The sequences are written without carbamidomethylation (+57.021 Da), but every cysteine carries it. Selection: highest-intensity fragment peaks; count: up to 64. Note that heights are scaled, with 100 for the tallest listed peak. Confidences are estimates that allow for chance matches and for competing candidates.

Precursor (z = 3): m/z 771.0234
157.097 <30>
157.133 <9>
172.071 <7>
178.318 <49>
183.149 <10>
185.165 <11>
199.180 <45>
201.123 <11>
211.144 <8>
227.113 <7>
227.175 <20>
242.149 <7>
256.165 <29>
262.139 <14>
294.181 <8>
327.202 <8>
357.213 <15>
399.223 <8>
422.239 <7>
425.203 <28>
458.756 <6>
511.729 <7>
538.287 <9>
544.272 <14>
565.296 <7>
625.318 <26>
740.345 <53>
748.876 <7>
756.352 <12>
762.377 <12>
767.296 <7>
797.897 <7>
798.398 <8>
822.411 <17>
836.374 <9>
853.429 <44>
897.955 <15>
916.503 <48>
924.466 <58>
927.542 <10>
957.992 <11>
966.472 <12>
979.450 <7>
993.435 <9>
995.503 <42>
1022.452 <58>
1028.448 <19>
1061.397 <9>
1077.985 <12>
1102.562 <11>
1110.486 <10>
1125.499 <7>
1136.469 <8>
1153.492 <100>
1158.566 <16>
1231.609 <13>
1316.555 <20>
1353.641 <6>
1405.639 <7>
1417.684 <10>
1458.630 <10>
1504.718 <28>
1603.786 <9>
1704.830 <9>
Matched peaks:
157.097: b1
201.123: int(SL)
256.165: b2
262.139: y2
327.202: b3
425.203: y3
511.729: b9^2+
538.287: y4
625.318: y5
740.345: y6
853.429: y7
924.466: y8
995.503: y9
1022.452: b9
1028.448: y18^2+
1077.985: y19^2+
1125.499: a10
1136.469: b10-NH3
1153.492: b10
1158.566: y10
1316.555: b11
1458.630: b13
ID: (+43.01)-LVANAEHEDMYAAIDSLYDK
Assignment confidence: 80%
Observed mass: 2310.048 Da

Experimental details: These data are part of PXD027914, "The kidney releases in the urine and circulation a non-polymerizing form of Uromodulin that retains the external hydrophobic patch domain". Sample conditions: organism: Homo sapiens; method: Orbitrap Fusion Lumos, trypsin digest, EThcD. The proteins underwent trypsin digestion. The fragmentation method was HCD.